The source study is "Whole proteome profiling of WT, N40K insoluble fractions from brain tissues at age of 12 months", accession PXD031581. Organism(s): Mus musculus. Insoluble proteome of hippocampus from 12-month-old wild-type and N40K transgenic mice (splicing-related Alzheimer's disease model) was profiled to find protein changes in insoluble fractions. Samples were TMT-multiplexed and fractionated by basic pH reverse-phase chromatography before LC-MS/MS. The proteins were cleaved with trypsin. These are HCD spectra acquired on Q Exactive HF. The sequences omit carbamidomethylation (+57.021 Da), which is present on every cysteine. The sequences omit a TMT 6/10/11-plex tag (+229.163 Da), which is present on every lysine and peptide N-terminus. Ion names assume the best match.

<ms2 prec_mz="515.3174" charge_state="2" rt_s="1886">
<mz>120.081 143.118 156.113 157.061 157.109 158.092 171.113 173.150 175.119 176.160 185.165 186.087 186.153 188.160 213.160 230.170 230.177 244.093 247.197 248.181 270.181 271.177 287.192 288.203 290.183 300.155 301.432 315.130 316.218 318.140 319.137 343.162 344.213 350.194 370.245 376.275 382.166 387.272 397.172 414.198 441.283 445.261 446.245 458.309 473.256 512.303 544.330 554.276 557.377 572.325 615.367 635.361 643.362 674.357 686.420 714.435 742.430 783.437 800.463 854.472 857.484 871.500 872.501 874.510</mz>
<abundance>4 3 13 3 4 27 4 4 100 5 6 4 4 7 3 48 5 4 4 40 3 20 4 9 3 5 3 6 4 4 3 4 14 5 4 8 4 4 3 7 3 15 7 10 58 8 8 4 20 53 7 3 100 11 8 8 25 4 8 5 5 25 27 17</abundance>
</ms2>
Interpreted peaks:
175.119	y1
288.203	y2
387.272	y3
458.309	y4
557.377	y5
686.420	y6
344.213	b1
473.256	b2
572.325	b3
643.362	b4
742.430	b5
157.109	y1-H2O
158.092	y1-NH3
271.177	y2-NH3
370.245	y3-NH3
441.283	y4-NH3
316.218	a1
445.261	a2
544.330	a3
615.367	a4
714.435	a5
143.118	int VA-CO
171.113	int VA
185.165	int VL-CO
213.160	int VL
270.181	int VAV
300.155	int EVA
230.170	cleaved tag
Rank 1: NEVAVLR (confidence 99%)
PTMs: only the fixed ones; Formula: C42[13C]4H81N12[15N]O13; Monoisotopic mass: 1028.6181 Da; Precursor error: +2.1 ppm; Matched intensity: 68%; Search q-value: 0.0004; Observed mass: 1028.620 Da